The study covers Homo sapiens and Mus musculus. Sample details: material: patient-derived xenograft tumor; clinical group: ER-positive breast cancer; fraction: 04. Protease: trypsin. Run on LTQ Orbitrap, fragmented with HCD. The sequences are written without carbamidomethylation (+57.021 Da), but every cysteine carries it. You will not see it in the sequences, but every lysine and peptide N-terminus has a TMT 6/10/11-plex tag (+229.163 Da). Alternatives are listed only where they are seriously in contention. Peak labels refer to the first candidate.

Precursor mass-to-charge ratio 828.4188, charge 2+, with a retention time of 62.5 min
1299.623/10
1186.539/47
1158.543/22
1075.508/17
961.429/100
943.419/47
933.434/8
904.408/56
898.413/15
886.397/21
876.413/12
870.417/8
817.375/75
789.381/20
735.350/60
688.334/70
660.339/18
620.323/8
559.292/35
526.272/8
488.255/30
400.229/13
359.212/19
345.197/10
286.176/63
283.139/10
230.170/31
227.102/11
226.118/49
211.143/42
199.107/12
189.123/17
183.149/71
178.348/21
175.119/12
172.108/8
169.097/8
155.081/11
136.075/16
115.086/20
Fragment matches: y2 (189.123), y3 (286.176), b1 (359.212), b2 (488.255), b3 (559.292), b4 (688.334), b5 (817.375), b6 (904.408), b7 (961.429), b9 (1186.539), b10 (1299.623), b6-H2O (886.397), b7-H2O (943.419), a4 (660.339), a5 (789.381), a6 (876.413), a7 (933.434), a9 (1158.543), int GP (155.081), int AP (169.097), int PL-CO (183.149), int PL (211.143), int PQ (226.118), int GPQ (283.139), intact tag (230.170)
Candidate: EEAEESGPQLAPLG
Estimated confidence: 99%
Lower-ranked matches: none
Modified residues: only the fixed ones | Formula: C68[13C]4H115N16[15N]O27 | Calculated monoisotopic mass: 1654.8253 Da | Precursor error: -1.4 ppm | Intensity explained: 79% | Bond coverage: 11 of 13 | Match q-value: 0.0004 | Taxon: Homo sapiens | Precursor neutral mass: 1654.823 Da | Termini: one end was not made by the enzyme